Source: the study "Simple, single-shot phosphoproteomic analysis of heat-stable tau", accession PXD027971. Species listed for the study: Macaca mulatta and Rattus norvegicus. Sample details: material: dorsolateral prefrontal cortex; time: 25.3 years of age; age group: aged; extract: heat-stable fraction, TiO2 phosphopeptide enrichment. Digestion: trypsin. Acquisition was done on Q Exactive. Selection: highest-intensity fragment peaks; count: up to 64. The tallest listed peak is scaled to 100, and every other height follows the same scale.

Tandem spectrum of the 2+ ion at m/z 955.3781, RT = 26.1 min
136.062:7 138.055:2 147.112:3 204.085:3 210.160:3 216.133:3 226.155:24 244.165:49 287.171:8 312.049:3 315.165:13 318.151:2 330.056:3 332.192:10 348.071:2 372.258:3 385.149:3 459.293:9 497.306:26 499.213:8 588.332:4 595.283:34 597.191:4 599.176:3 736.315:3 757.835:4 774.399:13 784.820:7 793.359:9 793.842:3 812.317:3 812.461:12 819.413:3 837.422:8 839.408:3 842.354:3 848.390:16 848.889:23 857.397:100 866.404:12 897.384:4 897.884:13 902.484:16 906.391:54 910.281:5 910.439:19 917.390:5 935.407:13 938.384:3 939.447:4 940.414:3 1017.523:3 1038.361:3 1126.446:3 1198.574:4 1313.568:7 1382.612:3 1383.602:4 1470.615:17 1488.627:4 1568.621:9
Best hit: KADS[Phospho]DS[Phospho]EDKGEESKPK (prob. 99%)
Elemental formula: C70H118N20O38P2
Calculated mass: 1908.7391 Da
Explained intensity: 38%
Fragment ions: 147.112: y1, 244.165: y2, 372.258: y3, 459.293: y4, 588.332: y5, 774.399: y7, 902.484: y8, 1017.523: y9, 1313.568: y11, 315.165: b3, 597.191: b5, 226.155: y2-18, 842.354: y15-98^2, 499.213: b5-98, 910.281: b8-98, 1038.361: b9-98, 1568.621: b14-98, 784.820: b14-98^2, 287.171: a3, 906.391: precursor-98^2